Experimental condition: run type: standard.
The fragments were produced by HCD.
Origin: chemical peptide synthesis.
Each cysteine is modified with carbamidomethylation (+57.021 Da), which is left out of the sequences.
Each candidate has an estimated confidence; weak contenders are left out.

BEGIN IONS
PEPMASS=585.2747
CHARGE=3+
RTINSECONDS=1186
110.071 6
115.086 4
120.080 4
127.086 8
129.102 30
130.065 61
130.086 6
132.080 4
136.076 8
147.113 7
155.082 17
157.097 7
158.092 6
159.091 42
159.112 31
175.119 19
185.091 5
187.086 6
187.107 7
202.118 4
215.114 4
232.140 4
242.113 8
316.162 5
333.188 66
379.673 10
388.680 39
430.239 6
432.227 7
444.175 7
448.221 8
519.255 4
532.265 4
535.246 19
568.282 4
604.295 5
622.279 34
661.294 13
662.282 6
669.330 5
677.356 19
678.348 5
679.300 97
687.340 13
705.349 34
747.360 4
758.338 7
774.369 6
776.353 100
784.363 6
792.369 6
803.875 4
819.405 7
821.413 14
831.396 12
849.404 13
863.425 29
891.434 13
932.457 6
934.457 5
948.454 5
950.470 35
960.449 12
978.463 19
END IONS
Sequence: SVSRSSTWSPGSSDTGR, probability 0.99
Modified residues: none; Chemical formula: C70H112N24O29; Error: -0.2 ppm; Matched intensity: 70%; Backbone bonds with an ion: 11 of 16; Residues the ladder does not order: S1-V2, S3-R4, S5-T7, S13-D14
Explained peaks: 175.119 (y1 +R), 232.140 (y2 +G), 333.188 (y3 +T), 535.246 (y5 +SD), 622.279 (y6 +S), 679.300 (y7 +G), 776.353 (y8 +P), 388.680 (y8^2), 784.363 (y15^2), 187.107 (b2 +SV), 430.239 (b4 +SR), 705.349 (b7 +SST), 891.434 (b8 +W), 978.463 (b9 +S), 158.092 (y1-17), 215.114 (y2-17), 316.162 (y3-17), 661.294 (y7-18), 758.338 (y8-18), 379.673 (y8-18^2), 687.340 (b7-18), 960.449 (b9-18), 159.112 (a2), 677.356 (a7), 950.470 (a9), 127.086 (int PG-28), 155.082 (int PG), 157.097 (int SP-28), 185.091 (int SP), 242.113 (int SPG), 444.175 (int PGSSD), 159.091 (immonium W)